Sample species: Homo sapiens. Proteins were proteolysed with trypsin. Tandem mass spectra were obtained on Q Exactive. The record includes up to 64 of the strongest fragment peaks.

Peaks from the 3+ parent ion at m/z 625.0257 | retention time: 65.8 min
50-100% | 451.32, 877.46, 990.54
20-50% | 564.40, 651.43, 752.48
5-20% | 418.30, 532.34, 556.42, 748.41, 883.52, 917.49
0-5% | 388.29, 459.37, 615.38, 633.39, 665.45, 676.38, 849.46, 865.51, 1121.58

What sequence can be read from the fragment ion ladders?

A neutral mass of 1872.055 Da follows from the precursor at m/z 625.0257 with charge 3+.

y fragments, read from the C-terminus, starting with one water and one proton (19.018):
y1 451.32: +432.30 = K(+304.21)
y2 564.40: +113.08 = L/I
y3 651.43: +87.03 = S
y4 752.48: +101.05 = T
y5 883.52: +131.04 = M
Delta mass, final y ion to intact peptide (MH+): 989.54 = unidentified residues

Start at 1.007 (a proton) and follow the b series from the N-terminus:
b1 418.30: +417.29 = L/I with the terminal +304.21
b2 532.34: +114.04 = N
b3 633.39: +101.05 = T
b4 748.41: +115.02 = D
b5 877.46: +129.05 = E
b6 990.54: +113.08 = L/I
b7 1121.58: +131.04 = M

The assignment is (tmtpro)-INTDEIMTSLK(tmtpro), and calculation gives its mass as 1872.052 Da. These steps cannot tell L from I.

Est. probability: 0.99
Fragment matches: y1 451.32; y2 564.40; y3 651.43; y4 752.48; y5 883.52; b1 418.30; b2 532.34; b3 633.39; b4 748.41; b5 877.46; b6 990.54; b7 1121.58; y5-H2O 865.51; b3-H2O 615.38; a5 849.46